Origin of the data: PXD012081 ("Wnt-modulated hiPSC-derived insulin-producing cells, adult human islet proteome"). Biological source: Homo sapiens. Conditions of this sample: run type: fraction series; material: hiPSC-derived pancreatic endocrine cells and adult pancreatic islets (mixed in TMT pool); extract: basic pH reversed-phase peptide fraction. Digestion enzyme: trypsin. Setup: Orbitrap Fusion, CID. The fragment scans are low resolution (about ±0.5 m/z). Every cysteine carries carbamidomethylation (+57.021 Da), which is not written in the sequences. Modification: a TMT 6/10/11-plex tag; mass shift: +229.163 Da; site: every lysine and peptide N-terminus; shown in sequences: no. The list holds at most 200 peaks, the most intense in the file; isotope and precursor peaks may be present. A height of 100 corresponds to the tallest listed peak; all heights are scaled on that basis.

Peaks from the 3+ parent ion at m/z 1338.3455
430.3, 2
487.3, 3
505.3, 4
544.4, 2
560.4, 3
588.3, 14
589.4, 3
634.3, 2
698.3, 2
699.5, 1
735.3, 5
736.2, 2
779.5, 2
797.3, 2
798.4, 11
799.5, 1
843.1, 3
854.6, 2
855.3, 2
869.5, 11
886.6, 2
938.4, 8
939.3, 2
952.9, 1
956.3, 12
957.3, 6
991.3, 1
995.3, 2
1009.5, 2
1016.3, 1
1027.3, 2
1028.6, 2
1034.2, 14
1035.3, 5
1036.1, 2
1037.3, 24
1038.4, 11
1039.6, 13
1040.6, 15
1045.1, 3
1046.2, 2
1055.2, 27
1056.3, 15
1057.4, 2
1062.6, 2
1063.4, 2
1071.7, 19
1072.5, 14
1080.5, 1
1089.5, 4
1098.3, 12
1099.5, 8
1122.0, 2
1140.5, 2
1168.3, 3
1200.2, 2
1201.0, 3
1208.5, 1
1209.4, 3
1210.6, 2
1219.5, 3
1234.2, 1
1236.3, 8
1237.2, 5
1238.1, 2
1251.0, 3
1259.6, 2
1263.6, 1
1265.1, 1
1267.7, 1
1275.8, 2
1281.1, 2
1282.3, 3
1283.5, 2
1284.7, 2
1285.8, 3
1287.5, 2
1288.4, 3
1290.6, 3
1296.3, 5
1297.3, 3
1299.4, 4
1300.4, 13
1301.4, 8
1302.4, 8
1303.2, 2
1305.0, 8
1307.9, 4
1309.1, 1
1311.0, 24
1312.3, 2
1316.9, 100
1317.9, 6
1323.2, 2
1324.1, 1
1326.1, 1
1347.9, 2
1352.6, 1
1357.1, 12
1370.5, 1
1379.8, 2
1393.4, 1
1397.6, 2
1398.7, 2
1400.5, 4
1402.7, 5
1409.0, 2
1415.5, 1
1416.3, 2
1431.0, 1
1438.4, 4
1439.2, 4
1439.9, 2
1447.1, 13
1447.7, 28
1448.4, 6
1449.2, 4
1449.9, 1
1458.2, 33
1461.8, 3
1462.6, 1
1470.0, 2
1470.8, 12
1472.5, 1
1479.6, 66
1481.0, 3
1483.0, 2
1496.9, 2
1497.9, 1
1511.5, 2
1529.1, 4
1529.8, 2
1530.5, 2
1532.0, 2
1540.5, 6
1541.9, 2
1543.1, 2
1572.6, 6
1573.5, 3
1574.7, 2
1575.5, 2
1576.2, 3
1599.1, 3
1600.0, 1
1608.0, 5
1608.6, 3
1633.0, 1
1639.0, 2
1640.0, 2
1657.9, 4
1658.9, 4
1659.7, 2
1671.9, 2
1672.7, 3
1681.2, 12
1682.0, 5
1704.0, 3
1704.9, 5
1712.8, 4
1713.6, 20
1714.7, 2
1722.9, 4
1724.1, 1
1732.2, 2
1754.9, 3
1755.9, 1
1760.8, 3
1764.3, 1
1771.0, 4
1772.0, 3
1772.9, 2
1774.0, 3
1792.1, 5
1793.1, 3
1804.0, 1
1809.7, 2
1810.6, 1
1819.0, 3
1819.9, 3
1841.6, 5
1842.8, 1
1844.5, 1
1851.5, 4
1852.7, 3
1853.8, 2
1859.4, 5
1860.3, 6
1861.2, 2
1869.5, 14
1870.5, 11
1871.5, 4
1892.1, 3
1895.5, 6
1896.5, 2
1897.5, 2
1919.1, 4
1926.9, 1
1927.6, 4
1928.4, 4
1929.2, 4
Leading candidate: TVGTPIASVPGSTNTGTVPGSEKDSDSM(+15.99)ETEEK via the M+1 peak
Confidence: 0.65
Other possibilities: TVGTPIASVPGSTN(+0.98)TGTVPGSEKDSDSM(+15.99)ETEEK (confidence 0.15); anything else (confidence 0.20)
The 1 Da shift has two readings: isotope or deamidation.
Peak labels, assuming the first:
- 505.3: y2
- 588.3: b4
- 589.4: b4 iso1
- 735.3: y4
- 736.2: y4 iso1
- 798.4: b6
- 799.5: b6 iso1
- 869.5: b7
- 938.4: b8-H2O
- 939.3: b8-H2O iso1
- 956.3: b8
- 957.3: b8 iso1
- 1037.3: b9-H2O
- 1038.4: b9-H2O iso1
- 1072.5: y27(3+) or y15(2+)
- 1098.3: y7
- 1209.4: b11
- 1210.6: b11 iso1
- 1251.0: y19(2+)
- 1300.4: y9
- 1301.4: y9 iso1
- 1357.1: b24(2+)
- 1458.2: b26(2+)
- 1479.6: y24(2+)
- 1681.2: b30-NH3(2+) or b30-H2O(2+)
- 1712.8: y29(2+)